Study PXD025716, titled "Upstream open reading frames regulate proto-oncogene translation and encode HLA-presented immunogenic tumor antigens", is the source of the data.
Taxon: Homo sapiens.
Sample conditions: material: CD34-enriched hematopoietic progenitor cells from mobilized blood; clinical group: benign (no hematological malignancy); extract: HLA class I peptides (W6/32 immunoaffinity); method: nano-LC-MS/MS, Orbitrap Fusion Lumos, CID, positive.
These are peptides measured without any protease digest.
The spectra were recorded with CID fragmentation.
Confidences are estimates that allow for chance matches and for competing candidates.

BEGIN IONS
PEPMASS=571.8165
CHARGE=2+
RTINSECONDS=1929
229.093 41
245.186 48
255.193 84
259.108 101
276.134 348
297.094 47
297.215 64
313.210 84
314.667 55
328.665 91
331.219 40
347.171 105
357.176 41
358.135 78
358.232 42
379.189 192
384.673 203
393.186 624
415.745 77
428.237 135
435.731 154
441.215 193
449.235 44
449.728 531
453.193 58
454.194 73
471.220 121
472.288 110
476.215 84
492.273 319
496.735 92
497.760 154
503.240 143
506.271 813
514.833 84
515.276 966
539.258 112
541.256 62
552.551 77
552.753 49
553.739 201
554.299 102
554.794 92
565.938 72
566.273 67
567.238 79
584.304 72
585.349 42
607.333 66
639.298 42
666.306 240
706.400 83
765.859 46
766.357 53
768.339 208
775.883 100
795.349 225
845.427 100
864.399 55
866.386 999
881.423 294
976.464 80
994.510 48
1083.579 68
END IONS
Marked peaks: 245.186 -> y_2+, 313.210 -> b_2+, 428.237 -> b_3+, 328.665 -> b_5++, 393.186 -> b_6++, 449.728 -> b_7++, 506.271 -> b_8++, 639.298 -> b_5-NH3+, 768.339 -> b_6-NH3+, 384.673 -> b_6-NH3++, 881.423 -> b_7-NH3+, 441.215 -> b_7-NH3++, 994.510 -> b_8-NH3+, 497.760 -> b_8-NH3++, 357.176 -> NEL internal, 358.135 -> NNE internal, 471.220 -> NNEL internal
Match: RRDNNELLL (very strong)
Modified residues: none; Chemical formula: C47H83N17O16; Calculated mass: 1141.6204 Da; Intensity explained: 36%; Cleavages seen: 6 of 8; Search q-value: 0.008; Protein's organism: Homo sapiens; Observed mass: 1141.618 Da
Looks chimeric with: FQAEVNRMM(+15.99) (2+, m/z 571.26): 276.134 -> b_2+, 297.094 -> y_2+, 347.171 -> b_3+, 453.193 -> y_3+, 476.215 -> b_4+, 567.238 -> y_4+, 666.306 -> y_5+, 795.349 -> y_6+, 845.427 -> b_7+, 866.386 -> y_7+, 976.464 -> b_8+